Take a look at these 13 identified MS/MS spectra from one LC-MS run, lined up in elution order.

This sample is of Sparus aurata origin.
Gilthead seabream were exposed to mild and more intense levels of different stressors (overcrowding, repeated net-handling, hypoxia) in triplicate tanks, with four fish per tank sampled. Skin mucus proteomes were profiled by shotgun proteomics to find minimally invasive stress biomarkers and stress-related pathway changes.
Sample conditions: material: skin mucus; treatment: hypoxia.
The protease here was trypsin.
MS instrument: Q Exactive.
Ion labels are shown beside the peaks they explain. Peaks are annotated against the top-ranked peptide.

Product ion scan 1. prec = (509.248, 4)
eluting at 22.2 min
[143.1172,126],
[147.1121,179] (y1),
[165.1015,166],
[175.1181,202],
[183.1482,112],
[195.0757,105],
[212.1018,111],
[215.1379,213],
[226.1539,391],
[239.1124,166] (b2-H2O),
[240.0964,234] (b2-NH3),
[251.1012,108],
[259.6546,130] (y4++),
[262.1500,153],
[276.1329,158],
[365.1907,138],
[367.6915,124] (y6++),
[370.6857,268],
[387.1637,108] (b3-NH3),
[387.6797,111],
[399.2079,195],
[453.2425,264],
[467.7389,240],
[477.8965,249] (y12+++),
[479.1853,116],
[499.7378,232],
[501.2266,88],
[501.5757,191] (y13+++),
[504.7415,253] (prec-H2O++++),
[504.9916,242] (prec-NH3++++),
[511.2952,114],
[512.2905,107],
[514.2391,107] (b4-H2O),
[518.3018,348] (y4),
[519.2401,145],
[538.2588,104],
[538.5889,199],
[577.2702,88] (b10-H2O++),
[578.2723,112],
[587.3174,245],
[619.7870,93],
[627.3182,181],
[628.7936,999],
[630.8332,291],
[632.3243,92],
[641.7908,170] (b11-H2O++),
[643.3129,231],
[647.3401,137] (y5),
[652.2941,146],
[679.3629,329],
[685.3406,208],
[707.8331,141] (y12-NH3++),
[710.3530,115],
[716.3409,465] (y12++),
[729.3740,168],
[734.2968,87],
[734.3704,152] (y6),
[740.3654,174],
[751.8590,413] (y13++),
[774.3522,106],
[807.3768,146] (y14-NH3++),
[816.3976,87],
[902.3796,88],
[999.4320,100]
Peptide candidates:
#1 QQFQAPARDEESESQRK (fairly high, 90%)

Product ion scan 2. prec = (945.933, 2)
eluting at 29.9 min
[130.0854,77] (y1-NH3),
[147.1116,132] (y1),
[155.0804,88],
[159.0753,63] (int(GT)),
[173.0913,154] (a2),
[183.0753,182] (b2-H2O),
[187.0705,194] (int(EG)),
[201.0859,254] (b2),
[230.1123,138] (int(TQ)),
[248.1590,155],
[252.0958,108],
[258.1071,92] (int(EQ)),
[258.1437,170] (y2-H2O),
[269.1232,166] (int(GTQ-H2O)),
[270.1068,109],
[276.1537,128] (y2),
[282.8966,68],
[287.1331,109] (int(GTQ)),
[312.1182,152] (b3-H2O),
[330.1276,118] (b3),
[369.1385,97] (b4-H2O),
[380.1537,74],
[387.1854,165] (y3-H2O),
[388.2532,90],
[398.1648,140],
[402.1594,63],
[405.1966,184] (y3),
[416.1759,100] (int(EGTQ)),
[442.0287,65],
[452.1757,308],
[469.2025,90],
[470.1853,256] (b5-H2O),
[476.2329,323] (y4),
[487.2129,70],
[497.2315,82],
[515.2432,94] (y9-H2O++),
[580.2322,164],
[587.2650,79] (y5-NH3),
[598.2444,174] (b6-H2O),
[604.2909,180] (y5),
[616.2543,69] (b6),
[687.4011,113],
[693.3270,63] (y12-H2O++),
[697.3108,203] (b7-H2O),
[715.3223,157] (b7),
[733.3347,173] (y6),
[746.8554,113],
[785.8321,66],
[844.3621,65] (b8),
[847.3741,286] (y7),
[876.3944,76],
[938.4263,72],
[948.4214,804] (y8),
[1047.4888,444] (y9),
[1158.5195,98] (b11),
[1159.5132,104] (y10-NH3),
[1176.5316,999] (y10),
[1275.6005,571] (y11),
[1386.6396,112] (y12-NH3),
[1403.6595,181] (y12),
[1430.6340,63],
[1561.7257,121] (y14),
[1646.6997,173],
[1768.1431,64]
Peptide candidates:
#1 EAEGTQVEVTNEQAEEK (high, 99%)

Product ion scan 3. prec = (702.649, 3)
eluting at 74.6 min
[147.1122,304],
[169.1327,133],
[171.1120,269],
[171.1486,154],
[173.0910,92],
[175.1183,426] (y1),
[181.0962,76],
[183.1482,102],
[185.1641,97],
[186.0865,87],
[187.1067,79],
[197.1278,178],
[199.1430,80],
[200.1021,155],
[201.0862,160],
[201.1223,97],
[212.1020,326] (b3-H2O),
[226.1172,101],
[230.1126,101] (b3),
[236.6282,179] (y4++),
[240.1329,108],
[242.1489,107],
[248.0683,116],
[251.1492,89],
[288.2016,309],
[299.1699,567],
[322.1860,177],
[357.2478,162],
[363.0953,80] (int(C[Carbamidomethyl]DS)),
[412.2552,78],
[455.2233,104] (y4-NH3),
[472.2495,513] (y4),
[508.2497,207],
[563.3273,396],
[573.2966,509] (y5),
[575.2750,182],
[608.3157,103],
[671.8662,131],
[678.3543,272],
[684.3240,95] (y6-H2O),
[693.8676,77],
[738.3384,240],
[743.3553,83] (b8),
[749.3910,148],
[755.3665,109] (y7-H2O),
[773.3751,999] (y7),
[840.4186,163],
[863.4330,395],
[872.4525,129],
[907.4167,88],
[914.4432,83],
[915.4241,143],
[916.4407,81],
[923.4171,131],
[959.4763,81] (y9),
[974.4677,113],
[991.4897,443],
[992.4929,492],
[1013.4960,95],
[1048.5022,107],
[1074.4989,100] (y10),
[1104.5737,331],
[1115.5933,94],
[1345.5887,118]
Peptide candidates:
#1 GTALDDGIEC[Carbamidomethyl]DSVAETPAER (fairly high, 90%)

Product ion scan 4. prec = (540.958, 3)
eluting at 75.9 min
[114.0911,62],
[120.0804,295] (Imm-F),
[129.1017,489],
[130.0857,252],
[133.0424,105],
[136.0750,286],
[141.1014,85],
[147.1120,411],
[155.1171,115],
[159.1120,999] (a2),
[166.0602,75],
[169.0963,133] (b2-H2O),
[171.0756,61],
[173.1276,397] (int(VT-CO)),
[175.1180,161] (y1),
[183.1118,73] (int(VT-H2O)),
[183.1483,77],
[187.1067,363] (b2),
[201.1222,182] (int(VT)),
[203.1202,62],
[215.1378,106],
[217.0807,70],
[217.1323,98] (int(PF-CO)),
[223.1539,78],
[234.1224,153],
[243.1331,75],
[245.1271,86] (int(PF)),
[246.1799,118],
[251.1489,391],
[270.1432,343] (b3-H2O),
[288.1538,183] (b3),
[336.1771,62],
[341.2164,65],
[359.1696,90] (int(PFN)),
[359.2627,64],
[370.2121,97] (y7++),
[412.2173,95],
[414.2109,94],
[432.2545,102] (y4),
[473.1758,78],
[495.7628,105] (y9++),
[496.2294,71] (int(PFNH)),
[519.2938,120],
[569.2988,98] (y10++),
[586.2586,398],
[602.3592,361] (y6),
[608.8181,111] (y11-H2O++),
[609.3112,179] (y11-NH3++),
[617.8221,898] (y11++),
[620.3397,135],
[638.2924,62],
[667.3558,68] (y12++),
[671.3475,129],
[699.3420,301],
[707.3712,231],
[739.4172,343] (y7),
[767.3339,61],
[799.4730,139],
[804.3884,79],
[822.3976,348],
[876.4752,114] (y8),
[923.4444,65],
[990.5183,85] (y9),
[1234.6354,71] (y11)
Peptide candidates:
#1 SVTVPFNHHGISIGR (high, 99%)
Likely interfering peptide: LHYGDLTDSTC[Carbamidomethyl]LVK (3+), giving y1 147.1120, y2 246.1799, b2 251.1489, y3 359.2627, b3 414.2109, y4 519.2938, b5 586.2586, y5 620.3397, b6 699.3420, y6 707.3712, y7 822.3976, y8 923.4444

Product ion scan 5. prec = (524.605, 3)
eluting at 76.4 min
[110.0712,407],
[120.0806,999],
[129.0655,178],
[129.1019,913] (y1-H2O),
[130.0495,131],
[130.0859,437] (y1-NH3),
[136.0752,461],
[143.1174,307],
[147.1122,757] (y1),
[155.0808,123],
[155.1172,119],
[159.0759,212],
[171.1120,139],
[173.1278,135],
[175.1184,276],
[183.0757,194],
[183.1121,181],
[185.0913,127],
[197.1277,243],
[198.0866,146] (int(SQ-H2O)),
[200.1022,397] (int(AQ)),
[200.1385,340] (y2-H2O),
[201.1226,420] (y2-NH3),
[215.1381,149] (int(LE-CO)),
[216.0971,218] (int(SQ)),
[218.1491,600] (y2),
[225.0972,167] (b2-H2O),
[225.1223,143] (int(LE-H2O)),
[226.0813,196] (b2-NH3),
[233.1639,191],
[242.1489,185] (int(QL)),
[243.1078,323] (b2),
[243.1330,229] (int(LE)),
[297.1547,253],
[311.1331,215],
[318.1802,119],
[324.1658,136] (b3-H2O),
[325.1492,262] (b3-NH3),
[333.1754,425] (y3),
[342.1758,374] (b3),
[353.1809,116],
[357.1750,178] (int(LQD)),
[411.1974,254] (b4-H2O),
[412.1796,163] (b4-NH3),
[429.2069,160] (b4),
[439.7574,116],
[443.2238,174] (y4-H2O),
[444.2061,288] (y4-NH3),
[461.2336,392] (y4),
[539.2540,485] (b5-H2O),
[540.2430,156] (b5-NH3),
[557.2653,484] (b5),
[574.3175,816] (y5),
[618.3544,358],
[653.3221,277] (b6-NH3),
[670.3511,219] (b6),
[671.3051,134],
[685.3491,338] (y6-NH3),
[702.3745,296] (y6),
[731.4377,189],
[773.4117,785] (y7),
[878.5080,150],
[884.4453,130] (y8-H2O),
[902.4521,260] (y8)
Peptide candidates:
#1 QNVSQLEAQLQDAK (high, 99%)

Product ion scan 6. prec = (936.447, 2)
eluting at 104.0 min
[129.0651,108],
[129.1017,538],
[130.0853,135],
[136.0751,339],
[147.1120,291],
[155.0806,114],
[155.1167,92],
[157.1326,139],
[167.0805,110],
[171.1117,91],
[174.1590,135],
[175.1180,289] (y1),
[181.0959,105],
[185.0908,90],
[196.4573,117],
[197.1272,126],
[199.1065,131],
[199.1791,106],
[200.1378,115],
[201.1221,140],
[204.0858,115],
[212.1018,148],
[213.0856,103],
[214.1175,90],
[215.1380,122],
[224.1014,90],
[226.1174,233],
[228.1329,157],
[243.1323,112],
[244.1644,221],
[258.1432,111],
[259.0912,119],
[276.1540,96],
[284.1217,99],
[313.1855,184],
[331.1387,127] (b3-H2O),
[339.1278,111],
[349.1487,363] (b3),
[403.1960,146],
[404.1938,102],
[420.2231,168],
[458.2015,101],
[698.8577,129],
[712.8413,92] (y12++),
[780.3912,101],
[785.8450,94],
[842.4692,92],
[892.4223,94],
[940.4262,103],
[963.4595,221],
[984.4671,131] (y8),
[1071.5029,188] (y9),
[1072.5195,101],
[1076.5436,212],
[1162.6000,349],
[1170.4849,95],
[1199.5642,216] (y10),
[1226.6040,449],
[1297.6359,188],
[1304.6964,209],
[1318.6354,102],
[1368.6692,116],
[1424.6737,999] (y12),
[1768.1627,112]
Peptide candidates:
#1 FSNVPQQSFSAEFEVR (fairly high, 90%)

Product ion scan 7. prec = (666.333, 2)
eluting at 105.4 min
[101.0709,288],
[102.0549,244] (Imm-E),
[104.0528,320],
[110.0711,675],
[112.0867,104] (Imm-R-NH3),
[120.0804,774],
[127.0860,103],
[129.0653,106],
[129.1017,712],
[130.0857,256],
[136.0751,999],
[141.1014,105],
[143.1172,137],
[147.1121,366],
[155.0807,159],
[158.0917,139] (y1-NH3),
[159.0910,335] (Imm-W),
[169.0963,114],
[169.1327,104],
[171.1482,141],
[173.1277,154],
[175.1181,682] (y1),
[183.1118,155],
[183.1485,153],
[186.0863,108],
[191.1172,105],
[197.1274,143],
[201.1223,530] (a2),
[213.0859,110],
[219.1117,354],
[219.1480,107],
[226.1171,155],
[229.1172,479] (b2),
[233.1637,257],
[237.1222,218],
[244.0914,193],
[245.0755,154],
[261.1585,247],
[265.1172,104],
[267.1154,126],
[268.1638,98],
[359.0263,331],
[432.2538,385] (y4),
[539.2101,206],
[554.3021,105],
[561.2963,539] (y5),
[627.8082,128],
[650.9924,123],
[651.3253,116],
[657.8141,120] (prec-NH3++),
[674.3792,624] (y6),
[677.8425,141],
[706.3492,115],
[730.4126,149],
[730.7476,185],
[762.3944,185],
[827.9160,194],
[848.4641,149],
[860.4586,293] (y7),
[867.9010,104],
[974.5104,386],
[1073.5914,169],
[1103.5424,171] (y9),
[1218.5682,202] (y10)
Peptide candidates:
#1 IDENWLEGSIR (high, 99%)

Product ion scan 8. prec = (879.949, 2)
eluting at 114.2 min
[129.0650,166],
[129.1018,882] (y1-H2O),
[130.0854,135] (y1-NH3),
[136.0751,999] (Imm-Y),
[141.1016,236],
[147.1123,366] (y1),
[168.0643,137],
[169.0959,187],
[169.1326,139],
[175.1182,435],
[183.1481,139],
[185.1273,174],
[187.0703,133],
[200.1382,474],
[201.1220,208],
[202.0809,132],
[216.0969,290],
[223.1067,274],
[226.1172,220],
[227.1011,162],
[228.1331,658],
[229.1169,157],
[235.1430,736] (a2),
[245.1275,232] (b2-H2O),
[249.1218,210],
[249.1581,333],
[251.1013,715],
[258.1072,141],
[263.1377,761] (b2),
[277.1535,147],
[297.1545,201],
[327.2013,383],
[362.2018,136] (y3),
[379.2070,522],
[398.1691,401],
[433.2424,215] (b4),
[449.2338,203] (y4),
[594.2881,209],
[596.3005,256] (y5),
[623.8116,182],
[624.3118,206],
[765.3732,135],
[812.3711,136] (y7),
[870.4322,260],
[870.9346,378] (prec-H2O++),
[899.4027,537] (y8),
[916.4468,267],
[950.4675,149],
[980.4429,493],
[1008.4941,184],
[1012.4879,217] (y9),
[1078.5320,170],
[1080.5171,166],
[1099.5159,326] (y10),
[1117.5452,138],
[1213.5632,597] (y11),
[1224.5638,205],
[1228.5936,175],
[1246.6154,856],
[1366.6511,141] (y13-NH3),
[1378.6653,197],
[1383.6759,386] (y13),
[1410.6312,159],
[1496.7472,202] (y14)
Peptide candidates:
#1 VYIGINSLSTDFSSQK (high, 99%)

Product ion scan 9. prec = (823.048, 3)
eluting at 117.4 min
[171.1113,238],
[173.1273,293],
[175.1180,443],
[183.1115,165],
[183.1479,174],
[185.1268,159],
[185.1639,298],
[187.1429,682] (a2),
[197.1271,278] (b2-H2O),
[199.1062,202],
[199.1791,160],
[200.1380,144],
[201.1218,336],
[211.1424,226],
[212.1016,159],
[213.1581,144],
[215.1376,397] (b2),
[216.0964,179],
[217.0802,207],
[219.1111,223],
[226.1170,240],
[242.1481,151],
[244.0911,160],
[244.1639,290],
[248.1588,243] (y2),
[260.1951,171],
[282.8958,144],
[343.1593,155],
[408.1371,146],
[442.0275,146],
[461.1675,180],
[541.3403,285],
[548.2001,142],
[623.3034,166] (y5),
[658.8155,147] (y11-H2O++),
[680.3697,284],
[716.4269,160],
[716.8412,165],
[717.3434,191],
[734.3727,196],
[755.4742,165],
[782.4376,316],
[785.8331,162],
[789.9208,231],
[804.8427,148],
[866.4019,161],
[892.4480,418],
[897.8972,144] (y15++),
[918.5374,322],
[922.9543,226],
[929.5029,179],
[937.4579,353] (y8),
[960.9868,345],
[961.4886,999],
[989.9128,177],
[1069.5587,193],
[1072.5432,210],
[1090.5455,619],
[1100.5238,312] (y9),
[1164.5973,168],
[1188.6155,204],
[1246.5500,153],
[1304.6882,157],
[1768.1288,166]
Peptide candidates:
#1 TLQGSVSPM[Oxidation]TDSFYNTVM[Oxidation]EVTK (fairly high, 90%)

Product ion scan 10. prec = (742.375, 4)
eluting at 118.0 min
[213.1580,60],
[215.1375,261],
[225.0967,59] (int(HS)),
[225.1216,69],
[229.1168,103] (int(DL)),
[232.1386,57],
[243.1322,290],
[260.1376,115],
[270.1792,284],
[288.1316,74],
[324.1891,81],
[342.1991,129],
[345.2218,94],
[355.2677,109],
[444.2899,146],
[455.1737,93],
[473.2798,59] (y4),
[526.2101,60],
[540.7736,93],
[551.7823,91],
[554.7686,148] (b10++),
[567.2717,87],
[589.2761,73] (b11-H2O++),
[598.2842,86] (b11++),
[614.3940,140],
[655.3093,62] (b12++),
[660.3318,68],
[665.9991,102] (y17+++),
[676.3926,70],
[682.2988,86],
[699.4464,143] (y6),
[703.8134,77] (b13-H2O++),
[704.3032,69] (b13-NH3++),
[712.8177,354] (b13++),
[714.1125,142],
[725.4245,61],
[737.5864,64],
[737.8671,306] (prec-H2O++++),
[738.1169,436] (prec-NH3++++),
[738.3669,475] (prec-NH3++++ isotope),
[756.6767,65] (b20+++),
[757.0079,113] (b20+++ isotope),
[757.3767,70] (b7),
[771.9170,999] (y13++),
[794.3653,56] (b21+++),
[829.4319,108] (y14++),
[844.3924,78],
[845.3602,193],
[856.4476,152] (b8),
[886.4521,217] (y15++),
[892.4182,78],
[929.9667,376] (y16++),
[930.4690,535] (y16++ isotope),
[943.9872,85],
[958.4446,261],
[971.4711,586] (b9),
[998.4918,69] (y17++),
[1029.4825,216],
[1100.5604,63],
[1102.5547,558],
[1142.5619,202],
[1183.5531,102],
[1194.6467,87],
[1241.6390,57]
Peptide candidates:
#1 DALRETAVDHSNDPARFQEDLLNIAR (fairly high, 90%)
Likely interfering peptide: ELVLALYDYQEK (2+), giving b2 243.1322, b3 342.1991, y4 567.2717, y5 682.2988, y6 845.3602, y7 958.4446, y8 1029.4825, y9 1142.5619, y10 1241.6390

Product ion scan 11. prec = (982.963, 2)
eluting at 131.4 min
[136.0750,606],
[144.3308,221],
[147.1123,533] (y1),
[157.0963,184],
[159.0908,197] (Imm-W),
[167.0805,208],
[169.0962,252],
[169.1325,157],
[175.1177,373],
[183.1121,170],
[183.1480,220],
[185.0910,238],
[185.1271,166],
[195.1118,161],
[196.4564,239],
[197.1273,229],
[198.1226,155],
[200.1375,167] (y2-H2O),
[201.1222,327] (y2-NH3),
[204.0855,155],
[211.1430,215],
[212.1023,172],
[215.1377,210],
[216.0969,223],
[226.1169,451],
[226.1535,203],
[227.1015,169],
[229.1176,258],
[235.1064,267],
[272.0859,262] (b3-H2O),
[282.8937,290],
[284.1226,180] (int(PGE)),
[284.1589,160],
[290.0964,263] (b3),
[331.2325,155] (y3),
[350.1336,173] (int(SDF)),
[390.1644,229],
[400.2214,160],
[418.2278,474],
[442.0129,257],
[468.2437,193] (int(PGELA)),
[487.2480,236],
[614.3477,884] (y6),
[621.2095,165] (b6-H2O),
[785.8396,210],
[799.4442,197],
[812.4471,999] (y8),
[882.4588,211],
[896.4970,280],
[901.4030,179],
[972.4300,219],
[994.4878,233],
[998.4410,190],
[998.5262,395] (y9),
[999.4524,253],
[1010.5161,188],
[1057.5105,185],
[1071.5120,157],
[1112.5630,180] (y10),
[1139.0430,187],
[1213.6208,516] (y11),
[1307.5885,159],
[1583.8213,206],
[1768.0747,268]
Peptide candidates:
#1 SSDFSDITNWPTPGELAK (fairly high, 90%)

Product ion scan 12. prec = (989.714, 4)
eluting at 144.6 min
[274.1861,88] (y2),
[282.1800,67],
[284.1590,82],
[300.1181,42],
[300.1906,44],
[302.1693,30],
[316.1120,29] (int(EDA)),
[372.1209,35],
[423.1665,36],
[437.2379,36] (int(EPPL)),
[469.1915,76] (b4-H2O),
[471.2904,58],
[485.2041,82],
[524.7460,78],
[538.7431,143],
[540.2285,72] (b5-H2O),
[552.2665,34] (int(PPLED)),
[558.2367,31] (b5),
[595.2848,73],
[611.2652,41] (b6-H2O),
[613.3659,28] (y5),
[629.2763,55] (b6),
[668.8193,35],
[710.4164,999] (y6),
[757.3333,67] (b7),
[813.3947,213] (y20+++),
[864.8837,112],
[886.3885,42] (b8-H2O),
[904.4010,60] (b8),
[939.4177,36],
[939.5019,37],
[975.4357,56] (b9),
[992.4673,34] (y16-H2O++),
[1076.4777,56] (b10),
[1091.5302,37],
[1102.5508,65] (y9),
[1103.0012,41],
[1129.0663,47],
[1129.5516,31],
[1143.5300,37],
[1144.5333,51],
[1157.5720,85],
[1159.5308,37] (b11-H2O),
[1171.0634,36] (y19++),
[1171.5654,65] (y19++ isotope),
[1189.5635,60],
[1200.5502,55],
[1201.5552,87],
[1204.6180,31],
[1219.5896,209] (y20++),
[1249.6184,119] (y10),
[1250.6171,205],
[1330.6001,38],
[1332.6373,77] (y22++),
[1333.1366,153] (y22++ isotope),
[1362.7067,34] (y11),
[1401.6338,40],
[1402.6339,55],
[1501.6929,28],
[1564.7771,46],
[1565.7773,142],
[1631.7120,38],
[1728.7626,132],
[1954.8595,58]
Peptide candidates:
#1 EIEDAAQFATTDPEPPLEDLC[Carbamidomethyl]NHIFYNDPPLEVR (high, 99%)

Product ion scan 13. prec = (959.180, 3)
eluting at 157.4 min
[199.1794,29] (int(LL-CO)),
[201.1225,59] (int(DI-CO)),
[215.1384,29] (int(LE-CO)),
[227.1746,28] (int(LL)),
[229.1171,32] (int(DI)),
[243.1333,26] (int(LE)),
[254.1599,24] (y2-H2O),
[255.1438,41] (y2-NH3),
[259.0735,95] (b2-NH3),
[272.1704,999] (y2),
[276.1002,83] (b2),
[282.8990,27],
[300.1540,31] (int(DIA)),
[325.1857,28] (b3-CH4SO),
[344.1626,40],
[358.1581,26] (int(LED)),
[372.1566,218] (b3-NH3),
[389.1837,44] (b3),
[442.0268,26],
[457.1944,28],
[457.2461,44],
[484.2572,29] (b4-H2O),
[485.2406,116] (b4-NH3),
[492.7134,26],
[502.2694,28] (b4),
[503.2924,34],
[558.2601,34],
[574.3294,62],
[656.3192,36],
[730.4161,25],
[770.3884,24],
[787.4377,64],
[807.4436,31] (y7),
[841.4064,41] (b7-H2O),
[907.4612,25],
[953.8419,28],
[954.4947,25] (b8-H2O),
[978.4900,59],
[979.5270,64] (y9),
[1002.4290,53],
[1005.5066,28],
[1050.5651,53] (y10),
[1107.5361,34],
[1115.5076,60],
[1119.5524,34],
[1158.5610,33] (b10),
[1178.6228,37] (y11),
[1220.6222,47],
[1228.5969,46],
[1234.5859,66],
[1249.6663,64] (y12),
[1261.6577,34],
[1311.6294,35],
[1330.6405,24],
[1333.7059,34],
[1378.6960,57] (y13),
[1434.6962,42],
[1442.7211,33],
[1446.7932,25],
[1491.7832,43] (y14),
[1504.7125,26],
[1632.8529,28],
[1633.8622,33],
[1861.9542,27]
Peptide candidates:
#1 QM[Oxidation]LLLEDIADLLLEAQAATGHIIDPR (fairly high, 90%)